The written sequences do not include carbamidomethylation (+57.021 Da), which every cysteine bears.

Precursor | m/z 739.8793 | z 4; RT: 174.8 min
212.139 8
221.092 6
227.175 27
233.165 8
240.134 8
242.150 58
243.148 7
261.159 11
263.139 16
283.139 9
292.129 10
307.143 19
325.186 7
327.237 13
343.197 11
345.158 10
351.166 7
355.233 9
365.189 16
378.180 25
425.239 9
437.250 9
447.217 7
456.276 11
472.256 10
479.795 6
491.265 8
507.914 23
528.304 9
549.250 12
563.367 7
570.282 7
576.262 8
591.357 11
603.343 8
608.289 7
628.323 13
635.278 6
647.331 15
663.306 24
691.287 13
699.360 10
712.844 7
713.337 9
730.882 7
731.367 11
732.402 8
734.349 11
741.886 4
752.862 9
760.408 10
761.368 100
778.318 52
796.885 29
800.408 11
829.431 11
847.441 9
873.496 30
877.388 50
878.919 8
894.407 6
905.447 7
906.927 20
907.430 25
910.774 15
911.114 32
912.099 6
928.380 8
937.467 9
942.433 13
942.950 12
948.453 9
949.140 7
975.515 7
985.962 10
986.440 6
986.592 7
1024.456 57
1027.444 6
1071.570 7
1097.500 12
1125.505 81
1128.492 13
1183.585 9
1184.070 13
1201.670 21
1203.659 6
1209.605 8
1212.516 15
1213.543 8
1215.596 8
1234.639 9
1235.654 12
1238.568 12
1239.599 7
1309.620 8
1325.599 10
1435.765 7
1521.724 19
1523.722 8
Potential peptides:
- IILNHPGQISAGYAPVLDCHTAHIACK [0.99]
Modifications: only the fixed ones; Matched intensity: 43%; Protein: Elongation factor 1-alpha 1 (EEF1A1, P68104); Location: 345-371; Residues whose order the peaks leave open: L3-H5, P6-Q8, S10-A11, C26-K27
Peaks accounted for:
m/z 761.368: y13(2+)
m/z 911.114: y25(3+) iso1
m/z 873.496: b8
m/z 796.885: y14(2+)
m/z 227.175: b2
m/z 907.430: y16(2+) iso1
m/z 378.180: y3
m/z 663.306: y11(2+)
m/z 507.914: y13(3+)
m/z 1201.670: b12
m/z 906.927: y16(2+)
m/z 1521.724: y13
m/z 307.143: y2
m/z 910.774: y25(3+)
m/z 1212.516: y10
m/z 628.323: y5
m/z 1097.500: y9
m/z 549.250: y9(2+)
m/z 591.357: b5
m/z 800.408: y7
m/z 1325.599: y11
m/z 345.158: IAC internal
m/z 985.962: y18(2+)
m/z 699.360: y6
m/z 292.129: AGY internal
m/z 1183.585: y22(2+)
m/z 283.139: PGQ internal
m/z 425.239: PVLD internal
m/z 752.862: y13-NH3(2+)
m/z 437.250: b8(2+)
m/z 528.304: b10-H2O(2+)
m/z 937.467: y8
m/z 491.265: y4
m/z 712.844: y12(2+)
m/z 563.367: a5
m/z 1435.765: b14

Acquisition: organism=Homo sapiens. Ion dissociation was performed by HCD.